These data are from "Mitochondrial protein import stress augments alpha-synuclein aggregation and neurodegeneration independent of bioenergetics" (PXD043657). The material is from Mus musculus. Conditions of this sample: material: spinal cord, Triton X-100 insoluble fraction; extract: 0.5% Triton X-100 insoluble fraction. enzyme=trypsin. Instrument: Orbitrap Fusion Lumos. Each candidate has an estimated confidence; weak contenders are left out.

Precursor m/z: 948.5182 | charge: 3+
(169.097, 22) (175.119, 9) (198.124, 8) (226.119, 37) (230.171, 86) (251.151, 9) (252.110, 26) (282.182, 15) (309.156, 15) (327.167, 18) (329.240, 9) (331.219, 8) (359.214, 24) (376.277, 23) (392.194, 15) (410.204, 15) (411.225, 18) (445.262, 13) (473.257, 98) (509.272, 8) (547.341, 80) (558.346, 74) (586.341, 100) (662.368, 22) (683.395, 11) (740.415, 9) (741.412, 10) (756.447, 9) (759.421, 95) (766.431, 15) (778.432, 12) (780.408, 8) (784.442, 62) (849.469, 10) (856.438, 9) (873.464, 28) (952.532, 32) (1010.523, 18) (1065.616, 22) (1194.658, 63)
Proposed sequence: (+229.16)-ENIPTPALEPQTTVIHNPDGNK(+229.16) (prob. 99%)
Modified residues: a TMT 6/10/11-plex tag on the N-terminus and a TMT 6/10/11-plex tag on K22; Calculated mass: 2842.5231 Da; Precursor mass error: +3.4 ppm; Matched intensity: 92%; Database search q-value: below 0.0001; From protein: Isoform 4 of Calcium/calmodulin-dependent protein kinase type II subunit delta (Camk2d, Q6PHZ2-5); Position in protein: 341-362; Species: Mus musculus; Measured neutral mass: 2842.533 Da
Matched peaks:
(169.097, 22) [PA internal] (175.119, 9) [none] (198.124, 8) [PQ-CO internal] (226.119, 37) [PQ internal] (230.171, 86) [whole tag] (251.151, 9) [IH internal] (252.110, 26) [HN internal] (282.182, 15) [PAL internal] (309.156, 15) [PQT-H2O internal] (327.167, 18) [PQT internal] (329.240, 9) [none] (331.219, 8) [a1] (359.214, 24) [b1] (376.277, 23) [y1] (392.194, 15) [none] (410.204, 15) [none] (411.225, 18) [PALE internal] (445.262, 13) [a2] (473.257, 98) [b2] (509.272, 8) [none] (547.341, 80) [y3] (558.346, 74) [a3] (586.341, 100) [b3] (662.368, 22) [y4] (683.395, 11) [b4] (740.415, 9) [none] (741.412, 10) [y5-H2O] (756.447, 9) [a5] (759.421, 95) [y5] (766.431, 15) [b5-H2O] (778.432, 12) [none] (780.408, 8) [none] (784.442, 62) [b5] (849.469, 10) [none] (856.438, 9) [y6-NH3] (873.464, 28) [y6] (952.532, 32) [b7] (1010.523, 18) [y7] (1065.616, 22) [b8] (1194.658, 63) [b9]